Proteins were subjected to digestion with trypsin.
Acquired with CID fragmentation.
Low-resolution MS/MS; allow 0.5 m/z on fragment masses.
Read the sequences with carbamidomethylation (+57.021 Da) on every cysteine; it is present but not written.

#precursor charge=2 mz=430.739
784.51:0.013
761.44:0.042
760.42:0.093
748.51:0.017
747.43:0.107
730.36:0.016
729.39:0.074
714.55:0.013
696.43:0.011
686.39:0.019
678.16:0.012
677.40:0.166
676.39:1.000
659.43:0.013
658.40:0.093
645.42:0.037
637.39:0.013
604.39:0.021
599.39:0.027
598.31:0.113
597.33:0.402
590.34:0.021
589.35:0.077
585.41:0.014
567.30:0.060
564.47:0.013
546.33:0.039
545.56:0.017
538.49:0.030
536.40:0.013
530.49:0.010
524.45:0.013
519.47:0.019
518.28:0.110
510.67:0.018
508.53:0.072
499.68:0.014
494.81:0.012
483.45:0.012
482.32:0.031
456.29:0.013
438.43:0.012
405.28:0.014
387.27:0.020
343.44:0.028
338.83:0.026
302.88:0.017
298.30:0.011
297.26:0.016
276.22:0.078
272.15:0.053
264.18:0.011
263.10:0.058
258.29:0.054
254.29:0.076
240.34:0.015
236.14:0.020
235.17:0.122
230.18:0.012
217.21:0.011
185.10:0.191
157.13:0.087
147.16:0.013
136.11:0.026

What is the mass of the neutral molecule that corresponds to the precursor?
Result 859.463 Da; calc: (m/z − 1.00728) × 2.

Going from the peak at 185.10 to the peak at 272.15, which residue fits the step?
The two peaks differ by 87.05; this matches serine (S), residue mass 87.03.

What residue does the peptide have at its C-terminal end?
It is lysine (K).

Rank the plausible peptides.
LASALEEK, probability 99%

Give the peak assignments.
y6 = 676.39; b2 = 185.10; y6 isotope = 677.40; y4 = 518.28; y7 = 747.43; y6-H2O = 658.40; a2 = 157.13; y2 = 276.22; y5 = 589.35; b3-H2O = 254.29; y7-H2O = 729.39; b6-H2O = 567.30; b3 = 272.15; y6++ = 338.83; y5 isotope = 590.34; y3-H2O = 387.27; y4 isotope = 519.47; y7 isotope = 748.51; y6-H2O isotope = 659.43

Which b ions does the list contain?
b2 and b3.

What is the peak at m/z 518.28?
At m/z 518.28: y4, corresponding to the last 4 residues (LEEK), charge 1+.

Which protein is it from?
Aldehyde dehydrogenase (B9G79_15495, A0A1Z3NBP2, Bdellovibrio bacteriovorus), residues 71 to 78.

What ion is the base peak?
It is y6 at m/z 676.39: the last 6 residues (SALEEK), charge 1+.